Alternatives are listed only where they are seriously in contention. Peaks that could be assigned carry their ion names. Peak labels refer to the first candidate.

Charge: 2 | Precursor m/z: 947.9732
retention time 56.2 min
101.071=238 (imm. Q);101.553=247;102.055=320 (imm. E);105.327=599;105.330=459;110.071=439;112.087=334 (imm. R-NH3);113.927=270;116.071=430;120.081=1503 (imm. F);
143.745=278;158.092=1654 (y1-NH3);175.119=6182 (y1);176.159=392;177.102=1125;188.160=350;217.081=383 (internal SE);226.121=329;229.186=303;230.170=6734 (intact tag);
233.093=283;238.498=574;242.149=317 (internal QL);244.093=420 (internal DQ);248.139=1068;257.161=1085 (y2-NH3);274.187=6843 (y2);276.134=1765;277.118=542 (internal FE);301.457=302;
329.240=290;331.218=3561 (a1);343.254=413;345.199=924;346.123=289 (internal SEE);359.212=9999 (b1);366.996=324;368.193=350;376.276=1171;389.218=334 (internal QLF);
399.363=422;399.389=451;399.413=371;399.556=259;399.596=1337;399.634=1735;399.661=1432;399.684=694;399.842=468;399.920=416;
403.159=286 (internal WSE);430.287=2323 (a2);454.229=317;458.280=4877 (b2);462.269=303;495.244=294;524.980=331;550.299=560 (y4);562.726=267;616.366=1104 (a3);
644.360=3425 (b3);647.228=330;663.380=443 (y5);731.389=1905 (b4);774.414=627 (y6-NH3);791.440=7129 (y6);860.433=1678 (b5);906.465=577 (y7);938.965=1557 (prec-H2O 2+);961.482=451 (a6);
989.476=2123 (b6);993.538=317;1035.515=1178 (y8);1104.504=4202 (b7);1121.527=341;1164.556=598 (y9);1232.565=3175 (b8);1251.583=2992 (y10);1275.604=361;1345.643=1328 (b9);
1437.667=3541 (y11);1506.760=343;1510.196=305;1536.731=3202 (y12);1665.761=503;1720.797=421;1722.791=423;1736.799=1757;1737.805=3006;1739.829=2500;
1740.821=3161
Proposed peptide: (+229.16)-EVWSEEDQLFEVR
Probability correct: 99%
Mods: a TMT 6/10/11-plex tag on the N-terminus; Chemical formula: C82[13C]4H128N19[15N]O28; Share of listed intensity explained: 72%; Backbone bonds with an ion: 11 of 12; Protein: Telomeric repeat-binding factor (Terf2, D3ZJF7); Protein positions: 458-470; Organism: Rattus norvegicus

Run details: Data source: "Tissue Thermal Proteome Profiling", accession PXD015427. This one is from Rattus norvegicus. Heated tissue or blood lysates processed with modified SP3, trypsin digestion, TMT10 labelling; shotgun LC-MS/MS on Q Exactive and Orbitrap Fusion Lumos. The enzyme used for digestion was trypsin. The fragmentation method was HCD.